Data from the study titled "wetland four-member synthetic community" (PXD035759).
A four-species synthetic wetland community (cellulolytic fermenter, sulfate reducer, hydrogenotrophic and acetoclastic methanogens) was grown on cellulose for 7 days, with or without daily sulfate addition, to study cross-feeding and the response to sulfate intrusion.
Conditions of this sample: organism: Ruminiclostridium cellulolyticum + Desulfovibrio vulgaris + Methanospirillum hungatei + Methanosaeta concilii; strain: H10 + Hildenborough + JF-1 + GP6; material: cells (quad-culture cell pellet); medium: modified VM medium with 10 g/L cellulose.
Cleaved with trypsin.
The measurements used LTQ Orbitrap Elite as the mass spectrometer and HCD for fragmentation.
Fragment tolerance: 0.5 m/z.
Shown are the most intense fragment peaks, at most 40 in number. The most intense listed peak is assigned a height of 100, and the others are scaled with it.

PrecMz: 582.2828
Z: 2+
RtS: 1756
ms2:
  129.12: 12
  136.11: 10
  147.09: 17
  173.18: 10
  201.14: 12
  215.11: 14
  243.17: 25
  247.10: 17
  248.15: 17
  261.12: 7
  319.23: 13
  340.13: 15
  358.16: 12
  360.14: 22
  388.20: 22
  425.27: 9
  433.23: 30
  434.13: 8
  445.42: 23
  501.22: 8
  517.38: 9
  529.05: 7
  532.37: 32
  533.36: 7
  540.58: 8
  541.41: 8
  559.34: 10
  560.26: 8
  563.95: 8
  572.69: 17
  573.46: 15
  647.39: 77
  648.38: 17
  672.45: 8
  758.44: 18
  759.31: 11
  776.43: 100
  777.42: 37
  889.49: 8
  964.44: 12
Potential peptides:
1. (-17.03)-QYIEDVNATK, probability 99%
Modified residues: cyclisation to pyroglutamate on the N-terminus
Molecular formula: C51H78N12O19
Precursor error: +0.4 ppm
Bond coverage: 8 of 9
Protein: Metal dependent phosphohydrolase (Ccel_0497, B8I6I7)
Species: Ruminiclostridium cellulolyticum
Measured neutral mass: 1162.551 Da
Order not shown by the fragments: Q1-Y2
Peak labels: 129.12 -> y1-H2O | 136.11 -> immonium Y | 147.09 -> y1 | 247.10 -> a2 | 248.15 -> y2 | 319.23 -> y3 | 360.14 -> a3 | 388.20 -> b3 | 433.23 -> y4 | 434.13 -> y4 isotope | 445.42 -> y8++ | 517.38 -> b4 | 532.37 -> y5 | 533.36 -> y5 isotope | 647.39 -> y6 | 648.38 -> y6 isotope | 758.44 -> y7-H2O | 759.31 -> y7-H2O isotope | 776.43 -> y7 | 777.42 -> y7 isotope | 889.49 -> y8